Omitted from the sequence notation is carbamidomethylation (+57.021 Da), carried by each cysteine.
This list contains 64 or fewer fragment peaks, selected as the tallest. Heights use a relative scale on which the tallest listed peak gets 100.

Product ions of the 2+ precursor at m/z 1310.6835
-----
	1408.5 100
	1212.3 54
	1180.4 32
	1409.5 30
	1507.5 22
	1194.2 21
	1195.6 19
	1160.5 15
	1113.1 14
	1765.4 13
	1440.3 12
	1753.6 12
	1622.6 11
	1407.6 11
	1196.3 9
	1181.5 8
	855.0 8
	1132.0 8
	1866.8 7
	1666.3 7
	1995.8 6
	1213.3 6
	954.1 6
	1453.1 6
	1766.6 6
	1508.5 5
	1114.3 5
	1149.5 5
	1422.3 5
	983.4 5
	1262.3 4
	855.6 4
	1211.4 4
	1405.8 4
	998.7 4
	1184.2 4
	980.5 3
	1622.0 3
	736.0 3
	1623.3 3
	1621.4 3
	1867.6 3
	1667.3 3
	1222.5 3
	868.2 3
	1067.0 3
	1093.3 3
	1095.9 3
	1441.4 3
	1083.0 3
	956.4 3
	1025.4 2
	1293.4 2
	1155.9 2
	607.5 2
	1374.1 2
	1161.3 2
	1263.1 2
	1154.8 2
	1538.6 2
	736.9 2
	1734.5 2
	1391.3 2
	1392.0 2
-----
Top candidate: TQAGPGLELMDVPMPEVGPNDVLIK (prob. 90%)
Mods: none
Elemental formula: C115H190N28O37S2
Theoretical neutral mass: 2619.3288 Da
Error: +9.0 ppm
Bonds covered: 12 of 24
Species: Akkermansia muciniphila
Measured neutral mass: 2619.352 Da
Residues whose order the peaks leave open: T1-Q2, P5-L7, P13-M14, P15-E16, G18-K25
Identified fragments:
ion	m/z
b8-H2O	736.0
y8	855.0
y9	954.1
b11	1113.1
b11 M+1	1114.3
y21^2	1132.0
y22^2	1160.5
y11	1180.4
y11 M+1	1181.5
a12	1184.2
b12-H2O	1194.2
y23^2	1196.3
b12	1212.3
b12 M+1	1213.3
y12-H2O	1293.4
y13	1408.5
y13 M+1	1409.5
b14-H2O	1422.3
b14	1440.3
b14 M+1	1441.4
y14	1507.5
y14 M+1	1508.5
y15	1622.6
b16	1666.3
b16 M+1	1667.3
y16	1753.6
b17	1765.4
b17 M+1	1766.6
y17	1866.8
y17 M+1	1867.6
y18	1995.8

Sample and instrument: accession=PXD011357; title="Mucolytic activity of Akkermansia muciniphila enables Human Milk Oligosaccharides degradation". The analysed material came from Akkermansia muciniphila ATCC BAA-835. The study asks whether Akkermansia muciniphila can grow on human milk and degrade human milk oligosaccharides using its mucin-degrading enzymes. Label-free proteomics compared cells grown in basal medium with purified mucin (15 h) against cells grown with 10% human milk (48 h), with 4 biological replicates each and each gel lane cut into three slices. Recorded for this sample: strain: Muc T (ATCC BAA-835); material: cells; genotype: wild type; medium: basal medium with 0.5% purified mucin; time: 15 h. Enzymatic digestion was performed using trypsin. Spectra from LTQ Orbitrap, fragmentation method CID. The fragment scans are low resolution (about ±0.5 m/z).